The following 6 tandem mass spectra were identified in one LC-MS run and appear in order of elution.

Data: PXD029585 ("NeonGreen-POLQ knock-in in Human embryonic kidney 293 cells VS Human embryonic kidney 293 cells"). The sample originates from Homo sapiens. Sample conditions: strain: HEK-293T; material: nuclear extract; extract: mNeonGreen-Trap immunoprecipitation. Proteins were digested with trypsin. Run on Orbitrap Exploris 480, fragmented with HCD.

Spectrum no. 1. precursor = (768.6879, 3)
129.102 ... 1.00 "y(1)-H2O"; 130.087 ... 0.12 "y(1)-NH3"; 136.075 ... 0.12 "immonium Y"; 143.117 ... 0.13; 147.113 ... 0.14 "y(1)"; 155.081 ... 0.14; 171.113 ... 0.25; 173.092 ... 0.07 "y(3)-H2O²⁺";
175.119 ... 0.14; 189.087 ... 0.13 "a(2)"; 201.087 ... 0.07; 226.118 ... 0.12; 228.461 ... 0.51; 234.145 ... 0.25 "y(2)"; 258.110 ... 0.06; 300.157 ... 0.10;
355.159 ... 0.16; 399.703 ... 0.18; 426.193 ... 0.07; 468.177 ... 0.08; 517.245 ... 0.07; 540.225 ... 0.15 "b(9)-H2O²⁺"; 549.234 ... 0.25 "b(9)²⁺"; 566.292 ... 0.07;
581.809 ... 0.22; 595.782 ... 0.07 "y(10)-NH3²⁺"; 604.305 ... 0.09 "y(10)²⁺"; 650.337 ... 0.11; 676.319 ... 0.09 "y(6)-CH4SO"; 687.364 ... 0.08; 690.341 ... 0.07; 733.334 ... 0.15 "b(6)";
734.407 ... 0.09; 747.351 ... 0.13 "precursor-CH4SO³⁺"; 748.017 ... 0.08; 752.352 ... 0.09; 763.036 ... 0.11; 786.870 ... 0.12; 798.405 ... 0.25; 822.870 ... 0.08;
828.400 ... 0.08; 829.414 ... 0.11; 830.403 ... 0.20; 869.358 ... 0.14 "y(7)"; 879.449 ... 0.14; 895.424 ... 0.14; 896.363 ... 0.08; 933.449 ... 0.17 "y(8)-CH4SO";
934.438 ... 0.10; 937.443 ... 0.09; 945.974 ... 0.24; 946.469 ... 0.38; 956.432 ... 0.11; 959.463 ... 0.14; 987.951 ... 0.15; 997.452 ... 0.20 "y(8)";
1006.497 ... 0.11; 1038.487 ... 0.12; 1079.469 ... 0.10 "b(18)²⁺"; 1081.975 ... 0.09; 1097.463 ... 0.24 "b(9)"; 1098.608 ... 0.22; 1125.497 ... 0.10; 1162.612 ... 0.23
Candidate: SEEHHLYSNPIKEEM(ox)TESK
Posterior probability: 90%
Calculated monoisotopic mass: 2303.0376 Da
Explained intensity: 36%
Species: Homo sapiens
Neutral mass: 2303.042 Da

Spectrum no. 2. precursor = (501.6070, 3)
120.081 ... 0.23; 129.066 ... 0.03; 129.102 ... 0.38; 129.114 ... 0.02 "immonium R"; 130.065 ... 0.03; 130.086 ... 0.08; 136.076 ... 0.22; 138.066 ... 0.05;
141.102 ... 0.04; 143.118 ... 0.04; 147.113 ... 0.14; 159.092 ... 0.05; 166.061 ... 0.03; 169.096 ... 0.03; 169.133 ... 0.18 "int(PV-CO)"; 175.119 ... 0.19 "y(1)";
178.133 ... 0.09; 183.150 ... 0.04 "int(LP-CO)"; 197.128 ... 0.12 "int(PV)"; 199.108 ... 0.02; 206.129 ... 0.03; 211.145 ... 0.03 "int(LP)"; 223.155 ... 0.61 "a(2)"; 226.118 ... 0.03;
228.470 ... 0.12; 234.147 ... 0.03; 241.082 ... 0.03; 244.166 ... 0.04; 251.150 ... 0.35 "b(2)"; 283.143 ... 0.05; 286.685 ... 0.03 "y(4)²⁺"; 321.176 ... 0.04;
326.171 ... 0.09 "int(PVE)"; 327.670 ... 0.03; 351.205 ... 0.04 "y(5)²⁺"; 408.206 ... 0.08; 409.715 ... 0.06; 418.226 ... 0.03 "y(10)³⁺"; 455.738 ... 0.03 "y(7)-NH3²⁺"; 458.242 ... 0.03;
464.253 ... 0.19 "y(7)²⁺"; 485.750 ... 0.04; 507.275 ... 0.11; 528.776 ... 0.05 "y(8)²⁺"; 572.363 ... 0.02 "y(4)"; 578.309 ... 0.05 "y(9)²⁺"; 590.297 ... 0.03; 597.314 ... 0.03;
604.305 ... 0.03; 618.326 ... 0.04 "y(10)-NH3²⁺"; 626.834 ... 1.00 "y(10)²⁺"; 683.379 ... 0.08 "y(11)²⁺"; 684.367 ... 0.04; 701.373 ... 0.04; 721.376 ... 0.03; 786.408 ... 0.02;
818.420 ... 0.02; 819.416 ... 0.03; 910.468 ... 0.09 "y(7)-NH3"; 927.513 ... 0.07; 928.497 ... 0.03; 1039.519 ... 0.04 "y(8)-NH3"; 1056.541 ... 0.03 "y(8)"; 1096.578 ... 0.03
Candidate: HLPVEPEELQRR
Posterior probability: 99%
Calculated monoisotopic mass: 1501.8001 Da
Explained intensity: 56%
Species: Homo sapiens
Neutral mass: 1501.799 Da

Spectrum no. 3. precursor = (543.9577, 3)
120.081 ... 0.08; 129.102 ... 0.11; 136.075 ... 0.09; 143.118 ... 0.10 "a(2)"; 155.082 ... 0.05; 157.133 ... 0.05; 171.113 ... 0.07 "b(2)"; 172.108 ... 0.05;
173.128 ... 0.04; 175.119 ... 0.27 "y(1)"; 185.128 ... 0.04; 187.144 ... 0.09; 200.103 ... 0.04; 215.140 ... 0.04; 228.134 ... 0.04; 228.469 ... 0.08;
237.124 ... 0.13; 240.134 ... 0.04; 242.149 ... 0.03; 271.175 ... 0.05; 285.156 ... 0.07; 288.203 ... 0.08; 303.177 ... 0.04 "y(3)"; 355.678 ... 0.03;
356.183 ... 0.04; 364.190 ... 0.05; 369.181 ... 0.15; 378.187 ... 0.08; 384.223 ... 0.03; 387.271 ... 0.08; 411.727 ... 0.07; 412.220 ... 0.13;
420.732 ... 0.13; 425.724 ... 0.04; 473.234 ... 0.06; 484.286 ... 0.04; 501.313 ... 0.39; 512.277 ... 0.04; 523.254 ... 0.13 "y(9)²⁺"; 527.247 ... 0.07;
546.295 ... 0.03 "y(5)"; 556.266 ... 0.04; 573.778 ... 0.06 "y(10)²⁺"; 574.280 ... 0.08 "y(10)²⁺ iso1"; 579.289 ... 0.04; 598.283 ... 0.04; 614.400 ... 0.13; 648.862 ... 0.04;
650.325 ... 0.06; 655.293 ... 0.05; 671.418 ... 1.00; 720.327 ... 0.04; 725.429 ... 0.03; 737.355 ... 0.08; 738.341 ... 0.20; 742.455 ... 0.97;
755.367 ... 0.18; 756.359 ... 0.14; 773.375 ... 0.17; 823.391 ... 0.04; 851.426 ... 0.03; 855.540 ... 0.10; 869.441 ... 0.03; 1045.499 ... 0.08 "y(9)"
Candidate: LGTVITPDTWKDGAR
Posterior probability: 90%
Calculated monoisotopic mass: 1628.8522 Da
Explained intensity: 12%
Species: Homo sapiens
Neutral mass: 1628.851 Da

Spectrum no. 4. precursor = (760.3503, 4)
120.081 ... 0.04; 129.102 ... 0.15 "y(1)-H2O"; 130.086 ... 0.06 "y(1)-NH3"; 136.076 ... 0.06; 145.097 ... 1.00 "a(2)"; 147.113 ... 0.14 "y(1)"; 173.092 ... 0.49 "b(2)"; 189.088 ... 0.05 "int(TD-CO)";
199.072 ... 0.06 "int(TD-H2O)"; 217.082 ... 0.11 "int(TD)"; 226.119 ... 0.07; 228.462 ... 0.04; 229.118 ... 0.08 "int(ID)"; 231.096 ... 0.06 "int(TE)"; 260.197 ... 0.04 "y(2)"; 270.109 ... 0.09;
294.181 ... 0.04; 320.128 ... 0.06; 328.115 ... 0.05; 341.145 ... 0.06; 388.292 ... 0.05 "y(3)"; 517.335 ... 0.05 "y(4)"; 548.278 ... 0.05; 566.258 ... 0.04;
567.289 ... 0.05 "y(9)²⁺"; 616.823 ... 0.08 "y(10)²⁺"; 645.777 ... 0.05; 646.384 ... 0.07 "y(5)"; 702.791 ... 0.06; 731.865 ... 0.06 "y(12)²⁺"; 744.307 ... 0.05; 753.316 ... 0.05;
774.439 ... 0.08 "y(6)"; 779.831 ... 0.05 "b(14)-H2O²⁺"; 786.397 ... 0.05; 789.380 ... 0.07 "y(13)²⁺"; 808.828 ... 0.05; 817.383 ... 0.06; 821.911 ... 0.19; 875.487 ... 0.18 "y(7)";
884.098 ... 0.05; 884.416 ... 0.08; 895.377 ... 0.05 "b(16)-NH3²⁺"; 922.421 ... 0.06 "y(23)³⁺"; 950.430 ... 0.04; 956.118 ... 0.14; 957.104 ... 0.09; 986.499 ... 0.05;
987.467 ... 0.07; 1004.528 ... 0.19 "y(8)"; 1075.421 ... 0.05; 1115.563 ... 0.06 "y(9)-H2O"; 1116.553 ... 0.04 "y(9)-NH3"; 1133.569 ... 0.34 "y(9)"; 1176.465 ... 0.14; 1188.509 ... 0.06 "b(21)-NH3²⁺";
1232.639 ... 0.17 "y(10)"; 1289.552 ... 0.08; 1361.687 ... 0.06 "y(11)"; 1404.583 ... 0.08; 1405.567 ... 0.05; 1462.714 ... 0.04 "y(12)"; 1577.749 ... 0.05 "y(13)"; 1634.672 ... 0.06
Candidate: TATDSDERIDDEIDTEVEETQEEKIK
Posterior probability: 99%
Calculated monoisotopic mass: 3037.3735 Da
Explained intensity: 65%
Species: Homo sapiens
Neutral mass: 3037.372 Da

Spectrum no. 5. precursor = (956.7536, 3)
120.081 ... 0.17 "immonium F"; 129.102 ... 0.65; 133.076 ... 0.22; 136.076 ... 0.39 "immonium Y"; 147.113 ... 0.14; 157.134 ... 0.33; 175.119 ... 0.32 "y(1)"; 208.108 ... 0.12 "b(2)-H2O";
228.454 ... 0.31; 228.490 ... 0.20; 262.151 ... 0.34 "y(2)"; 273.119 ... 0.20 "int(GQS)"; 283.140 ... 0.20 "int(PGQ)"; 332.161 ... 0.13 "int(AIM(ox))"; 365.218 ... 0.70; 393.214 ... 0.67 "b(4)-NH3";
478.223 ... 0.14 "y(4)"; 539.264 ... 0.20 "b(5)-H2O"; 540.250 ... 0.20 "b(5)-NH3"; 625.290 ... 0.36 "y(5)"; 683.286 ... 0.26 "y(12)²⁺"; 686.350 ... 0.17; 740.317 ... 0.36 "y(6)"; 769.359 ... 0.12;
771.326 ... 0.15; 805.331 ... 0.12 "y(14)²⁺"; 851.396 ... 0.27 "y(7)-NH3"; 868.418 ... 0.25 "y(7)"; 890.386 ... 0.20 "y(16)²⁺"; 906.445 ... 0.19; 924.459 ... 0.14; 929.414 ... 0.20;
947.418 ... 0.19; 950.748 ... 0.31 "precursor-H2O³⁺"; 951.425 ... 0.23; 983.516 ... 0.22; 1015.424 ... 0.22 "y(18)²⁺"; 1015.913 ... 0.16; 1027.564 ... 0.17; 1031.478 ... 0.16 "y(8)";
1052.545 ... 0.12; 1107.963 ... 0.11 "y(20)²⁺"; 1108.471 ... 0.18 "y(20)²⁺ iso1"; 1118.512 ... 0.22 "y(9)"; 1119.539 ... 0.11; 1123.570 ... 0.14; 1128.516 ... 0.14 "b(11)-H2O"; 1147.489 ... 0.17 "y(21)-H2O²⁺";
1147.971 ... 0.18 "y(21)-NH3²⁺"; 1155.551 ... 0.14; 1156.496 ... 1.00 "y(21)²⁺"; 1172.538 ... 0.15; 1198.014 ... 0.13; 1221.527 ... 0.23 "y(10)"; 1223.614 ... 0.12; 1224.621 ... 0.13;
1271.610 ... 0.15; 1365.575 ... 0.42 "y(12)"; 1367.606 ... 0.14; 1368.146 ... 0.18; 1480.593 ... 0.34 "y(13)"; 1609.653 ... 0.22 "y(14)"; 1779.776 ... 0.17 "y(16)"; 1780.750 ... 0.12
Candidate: QPAIM(ox)PGQSYGLEDGSCSYKDFSESR
Posterior probability: 99%
Calculated monoisotopic mass: 2867.2378 Da
Explained intensity: 60%
Species: Homo sapiens
Neutral mass: 2867.239 Da

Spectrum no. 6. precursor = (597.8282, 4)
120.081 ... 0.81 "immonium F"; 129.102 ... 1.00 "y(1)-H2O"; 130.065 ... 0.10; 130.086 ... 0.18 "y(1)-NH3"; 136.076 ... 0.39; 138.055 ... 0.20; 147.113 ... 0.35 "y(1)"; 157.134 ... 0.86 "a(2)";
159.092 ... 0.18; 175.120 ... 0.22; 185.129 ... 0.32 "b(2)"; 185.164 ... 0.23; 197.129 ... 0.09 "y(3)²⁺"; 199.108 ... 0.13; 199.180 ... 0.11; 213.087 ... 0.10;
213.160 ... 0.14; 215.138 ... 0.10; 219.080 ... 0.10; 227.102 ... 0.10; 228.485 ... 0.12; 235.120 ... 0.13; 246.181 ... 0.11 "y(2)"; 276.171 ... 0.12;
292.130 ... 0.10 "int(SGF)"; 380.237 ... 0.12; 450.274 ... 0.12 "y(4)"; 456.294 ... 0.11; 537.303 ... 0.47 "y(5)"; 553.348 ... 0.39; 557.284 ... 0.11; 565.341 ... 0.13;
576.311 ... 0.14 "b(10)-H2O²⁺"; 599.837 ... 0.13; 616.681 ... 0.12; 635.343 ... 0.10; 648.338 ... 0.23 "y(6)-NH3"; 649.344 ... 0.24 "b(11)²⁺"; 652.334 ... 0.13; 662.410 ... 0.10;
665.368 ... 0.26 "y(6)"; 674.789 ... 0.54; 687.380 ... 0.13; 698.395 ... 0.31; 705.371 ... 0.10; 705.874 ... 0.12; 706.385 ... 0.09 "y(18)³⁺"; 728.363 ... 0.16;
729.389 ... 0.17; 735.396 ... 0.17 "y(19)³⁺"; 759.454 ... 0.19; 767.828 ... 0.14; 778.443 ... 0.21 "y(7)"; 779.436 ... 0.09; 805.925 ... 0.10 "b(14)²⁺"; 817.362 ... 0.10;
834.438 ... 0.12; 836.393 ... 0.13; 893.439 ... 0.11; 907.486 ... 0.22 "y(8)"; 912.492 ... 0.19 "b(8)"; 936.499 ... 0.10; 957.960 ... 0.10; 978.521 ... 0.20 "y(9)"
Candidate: ALSQNRELKEQLAELQSGFVK
Posterior probability: 99%
Calculated monoisotopic mass: 2387.2809 Da
Explained intensity: 50%
Species: Homo sapiens
Neutral mass: 2387.284 Da